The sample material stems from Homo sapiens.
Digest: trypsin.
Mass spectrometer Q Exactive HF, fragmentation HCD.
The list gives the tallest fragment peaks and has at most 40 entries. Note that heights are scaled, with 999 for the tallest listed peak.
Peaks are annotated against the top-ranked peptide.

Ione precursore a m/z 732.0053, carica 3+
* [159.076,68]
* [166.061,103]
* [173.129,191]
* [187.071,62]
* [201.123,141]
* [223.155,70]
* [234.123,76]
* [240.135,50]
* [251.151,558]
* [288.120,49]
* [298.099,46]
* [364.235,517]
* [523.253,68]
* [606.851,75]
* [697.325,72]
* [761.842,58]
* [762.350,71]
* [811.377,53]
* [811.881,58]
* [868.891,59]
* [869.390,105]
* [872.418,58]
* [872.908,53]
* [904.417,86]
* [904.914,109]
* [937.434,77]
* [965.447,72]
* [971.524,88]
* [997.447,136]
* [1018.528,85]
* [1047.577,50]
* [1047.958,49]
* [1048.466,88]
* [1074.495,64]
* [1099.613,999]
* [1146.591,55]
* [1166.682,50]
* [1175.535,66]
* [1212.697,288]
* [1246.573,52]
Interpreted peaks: 523.253 = y5 | 937.434 = y9 | 1074.495 = y10 | 1175.535 = y11 | 1246.573 = y12 | 697.325 = y13++ | 761.842 = y14++ | 811.377 = y15++ | 868.891 = y16++ | 904.417 = y17++ | 997.447 = y19++ | 1047.958 = y20++ | 201.123 = b2 | 872.418 = y17-CH4SO++ | 965.447 = y19-CH4SO++ | 240.135 = b3-H2O | 173.129 = a2 | 288.120 = TGE internal | 762.350 = y14++ M+1 | 811.881 = y15++ M+1 | 869.390 = y16++ M+1 | 904.914 = y17++ M+1 | 1048.466 = y20++ M+1
Best hit: VTGEADVEFATHEDAVAAM[Oxidation]SK
Match probability: 0.99
Formula: C92H144N24O36S
Mass error: +2.0 ppm
Cleavages seen: 12 of 20
Source protein: Heterogeneous nuclear ribonucleoprotein H (HNRNPH1, P31943)
Species: Homo sapiens